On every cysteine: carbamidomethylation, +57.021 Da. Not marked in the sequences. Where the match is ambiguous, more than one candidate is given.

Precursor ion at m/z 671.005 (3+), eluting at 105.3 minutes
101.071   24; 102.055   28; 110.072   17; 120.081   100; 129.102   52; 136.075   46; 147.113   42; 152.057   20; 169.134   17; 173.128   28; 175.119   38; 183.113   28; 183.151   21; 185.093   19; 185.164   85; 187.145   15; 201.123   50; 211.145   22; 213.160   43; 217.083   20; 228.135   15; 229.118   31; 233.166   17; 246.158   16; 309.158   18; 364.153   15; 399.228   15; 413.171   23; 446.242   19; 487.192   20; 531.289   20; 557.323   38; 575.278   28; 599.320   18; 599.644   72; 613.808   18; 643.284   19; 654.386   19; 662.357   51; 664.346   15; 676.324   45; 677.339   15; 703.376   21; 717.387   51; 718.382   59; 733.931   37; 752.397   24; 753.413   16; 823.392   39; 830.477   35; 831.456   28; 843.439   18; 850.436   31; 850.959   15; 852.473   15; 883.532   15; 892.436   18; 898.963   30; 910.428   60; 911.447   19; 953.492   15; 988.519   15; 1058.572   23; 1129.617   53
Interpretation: VTEPYLVDALSFTEAEAR
Posterior probability: 99%
Molecular formula: C90H139N21O31
Theoretical neutral mass: 2009.9946 Da
Backbone bonds with an ion: 9 of 17
Order taken from the database: V1-T2, E3-L6, V7-L10, A15-E16
Interpreted peaks: imm(F) 120.081, y8 910.428, b2 201.123, imm(Y) 136.075, y6 676.324, y7 823.392, y1 175.119, y5 575.278, a2 173.128, imm(E) 102.055, b2-H2O 183.113, b6 703.376, y4 446.242, y2 246.158

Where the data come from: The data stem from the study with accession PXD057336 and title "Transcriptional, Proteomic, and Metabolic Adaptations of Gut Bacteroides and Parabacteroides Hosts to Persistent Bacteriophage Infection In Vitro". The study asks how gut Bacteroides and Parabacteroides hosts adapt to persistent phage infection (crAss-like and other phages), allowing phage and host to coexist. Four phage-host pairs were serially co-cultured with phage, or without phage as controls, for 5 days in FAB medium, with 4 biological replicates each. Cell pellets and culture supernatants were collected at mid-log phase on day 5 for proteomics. Proteins were subjected to digestion with trypsin. Run on Orbitrap Exploris 480, fragmented with HCD.